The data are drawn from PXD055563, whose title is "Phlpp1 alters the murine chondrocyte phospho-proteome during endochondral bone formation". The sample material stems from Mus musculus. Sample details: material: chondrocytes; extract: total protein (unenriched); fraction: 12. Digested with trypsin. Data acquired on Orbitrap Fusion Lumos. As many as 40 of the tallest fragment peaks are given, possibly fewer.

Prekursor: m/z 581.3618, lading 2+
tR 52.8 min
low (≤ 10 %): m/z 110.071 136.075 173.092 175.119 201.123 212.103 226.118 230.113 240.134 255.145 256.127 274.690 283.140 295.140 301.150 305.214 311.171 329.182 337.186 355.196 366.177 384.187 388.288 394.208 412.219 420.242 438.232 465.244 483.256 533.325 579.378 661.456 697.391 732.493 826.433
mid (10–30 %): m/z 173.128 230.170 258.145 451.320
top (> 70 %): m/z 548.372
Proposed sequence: TVGATALPK(tmtpro)
Match probability: 0.99
Mods: a TMTpro tag on K9
Formula: C46[13C]7H93N11[15N]2O15
Error: +0.1 ppm
Share of listed intensity explained: 68%
Observed mass: 1160.709 Da
Stretches of unproven order: T1-V2
Assigned peaks: 548.372 y2 | 173.128 a2 | 451.320 y1 | 258.145 b3 | 201.123 b2 | 212.103 int. GAT-H2O | 305.214 whole tag | 661.456 y3 | 230.113 int. GAT | 311.171 b4-H2O | 483.256 b6-H2O | 173.092 int. AT | 301.150 int. GATA | 412.219 b5-H2O | 732.493 y4 | 329.182 b4 | 240.134 b3-H2O